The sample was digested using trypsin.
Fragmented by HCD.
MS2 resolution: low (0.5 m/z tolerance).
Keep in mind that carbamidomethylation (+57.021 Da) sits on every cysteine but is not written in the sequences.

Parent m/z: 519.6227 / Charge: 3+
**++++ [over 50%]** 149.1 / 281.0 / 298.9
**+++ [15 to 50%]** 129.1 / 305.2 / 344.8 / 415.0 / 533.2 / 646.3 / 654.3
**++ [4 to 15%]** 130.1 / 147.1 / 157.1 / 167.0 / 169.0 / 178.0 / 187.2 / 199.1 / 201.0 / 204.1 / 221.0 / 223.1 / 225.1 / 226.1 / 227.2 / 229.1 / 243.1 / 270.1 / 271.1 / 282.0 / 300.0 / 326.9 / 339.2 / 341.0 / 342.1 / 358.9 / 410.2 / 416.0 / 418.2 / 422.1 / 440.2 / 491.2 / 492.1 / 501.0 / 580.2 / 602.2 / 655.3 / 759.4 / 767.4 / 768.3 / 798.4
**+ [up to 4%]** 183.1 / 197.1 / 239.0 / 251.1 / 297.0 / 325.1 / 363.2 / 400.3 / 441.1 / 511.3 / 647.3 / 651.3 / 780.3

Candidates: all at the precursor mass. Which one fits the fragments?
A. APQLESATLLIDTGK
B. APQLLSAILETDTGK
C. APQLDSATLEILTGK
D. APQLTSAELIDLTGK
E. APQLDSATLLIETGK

The answer is APQLTSAELIDLTGK, option D.

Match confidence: almost certain
Fragment assignments: [(147.1, "y1"), (204.1, "y2"), (305.2, "y3"), (418.2, "y4"), (533.2, "y5"), (646.3, "y6"), (759.4, "y7"), (169.0, "b2"), (149.1, "b3++"), (410.2, "b4"), (511.3, "b5"), (798.4, "b8"), (129.1, "y1-H2O"), (580.2, "b6-H2O"), (651.3, "b7-H2O"), (647.3, "y6 13C")]